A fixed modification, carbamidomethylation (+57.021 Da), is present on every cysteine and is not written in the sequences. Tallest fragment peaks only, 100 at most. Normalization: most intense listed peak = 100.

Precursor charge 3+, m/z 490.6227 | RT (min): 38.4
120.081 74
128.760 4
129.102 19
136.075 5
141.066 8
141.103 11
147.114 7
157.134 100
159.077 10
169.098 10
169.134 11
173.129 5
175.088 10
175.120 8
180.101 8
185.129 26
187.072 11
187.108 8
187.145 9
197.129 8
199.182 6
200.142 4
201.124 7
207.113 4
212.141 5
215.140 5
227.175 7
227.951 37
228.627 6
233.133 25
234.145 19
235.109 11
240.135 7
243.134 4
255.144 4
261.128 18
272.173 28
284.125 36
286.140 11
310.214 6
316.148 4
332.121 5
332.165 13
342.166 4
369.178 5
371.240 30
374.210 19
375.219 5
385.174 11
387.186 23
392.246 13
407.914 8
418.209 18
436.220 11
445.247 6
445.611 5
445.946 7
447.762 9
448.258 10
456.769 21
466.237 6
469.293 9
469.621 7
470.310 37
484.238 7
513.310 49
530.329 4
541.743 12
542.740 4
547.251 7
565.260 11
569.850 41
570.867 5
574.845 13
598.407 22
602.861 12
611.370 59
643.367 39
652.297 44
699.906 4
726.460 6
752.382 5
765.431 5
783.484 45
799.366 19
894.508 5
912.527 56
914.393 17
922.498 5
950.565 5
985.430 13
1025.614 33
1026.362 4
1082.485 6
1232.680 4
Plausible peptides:
- AIM(+15.99)LLEGQKVVPR (prob. 99%)
Molecular formula: C65H116N18O18S
Calculated mass: 1468.8436 Da
Error: +1.8 ppm
Intensity explained: 55%
Cleavages seen: 12 of 12
Order not fixed by the main ion series: none
Peak assignments:
175.120	y1
272.173	y2
371.240	y3
470.310	y4
598.407	y5
726.460	y6
783.484	y7
392.246	y7 2+
912.527	y8
456.769	y8 2+
1025.614	y9
513.310	y9 2+
569.850	y10 2+
643.367	y11 2+
699.906	y12 2+
185.129	b2
332.165	b3
445.247	b4
255.144	y2-NH3
894.508	y8-H2O
447.762	y8-H2O 2+
448.258	y8-NH3 2+
611.370	y11-CH4SO 2+
157.134	a2
469.293	prec-CH4SO 3+
159.077	internal-EG-CO
169.134	internal-VP-CO
187.072	internal-EG
197.129	internal-VP
199.182	internal-LL-CO
215.140	internal-LE-CO
227.175	internal-LL
233.133	internal-IM(+15.99)-CO
243.134	internal-LE
261.128	internal-IM(+15.99)
374.210	internal-IM(+15.99)L

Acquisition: Species in the dataset: Mus musculus and Heterocephalus glaber. Sample conditions: extract: in-gel tryptic digest. The digestion used trypsin. How were the spectra acquired? On Orbitrap Exploris 480, using HCD.